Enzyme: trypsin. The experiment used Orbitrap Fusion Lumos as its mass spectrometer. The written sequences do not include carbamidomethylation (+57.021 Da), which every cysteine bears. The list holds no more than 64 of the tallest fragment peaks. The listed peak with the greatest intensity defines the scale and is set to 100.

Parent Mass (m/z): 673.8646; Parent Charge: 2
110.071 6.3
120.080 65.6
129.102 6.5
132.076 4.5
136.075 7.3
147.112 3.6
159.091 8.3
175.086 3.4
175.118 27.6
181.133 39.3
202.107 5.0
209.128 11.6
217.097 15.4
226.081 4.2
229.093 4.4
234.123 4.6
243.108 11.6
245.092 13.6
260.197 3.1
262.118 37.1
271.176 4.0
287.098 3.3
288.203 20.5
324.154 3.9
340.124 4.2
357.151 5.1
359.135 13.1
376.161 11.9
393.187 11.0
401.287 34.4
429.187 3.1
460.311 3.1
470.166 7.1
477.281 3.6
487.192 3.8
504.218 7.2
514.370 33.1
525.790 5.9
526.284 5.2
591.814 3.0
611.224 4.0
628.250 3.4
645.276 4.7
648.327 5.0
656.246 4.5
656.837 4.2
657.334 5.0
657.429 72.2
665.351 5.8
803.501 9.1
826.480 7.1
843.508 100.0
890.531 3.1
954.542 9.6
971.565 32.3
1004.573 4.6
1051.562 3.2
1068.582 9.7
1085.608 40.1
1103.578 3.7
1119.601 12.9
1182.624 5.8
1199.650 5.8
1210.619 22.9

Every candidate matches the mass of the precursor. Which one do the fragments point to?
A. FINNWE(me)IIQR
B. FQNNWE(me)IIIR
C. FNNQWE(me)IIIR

Answer: C, FNNQWE(me)IIIR. Matched b and y fragment ions: 2 for A, 8 for B and 12 for C.

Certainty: 90%
Identified fragments: y1 = 175.118, y2 = 288.203, y3 = 401.287, y4 = 514.370, y5 = 657.429, y6 = 843.508, y7 = 971.565, y8 = 1085.608, y9 = 1199.650, b2 = 262.118, b3 = 376.161, b4 = 504.218, y2-NH3 = 271.176, y6-NH3 = 826.480, y7-NH3 = 954.542, y7-H2O 2+ = 477.281, y8-NH3 = 1068.582, y9-NH3 = 1182.624, y9-NH3 2+ = 591.814, b2-NH3 = 245.092, b3-NH3 = 359.135, b4-NH3 = 487.192, a2 = 234.123, prec-NH3 2+ = 665.351, int NN = 229.093, int NQ = 243.108, int NNQ = 357.151, int NQW = 429.187, imm. F = 120.080, imm. W = 159.091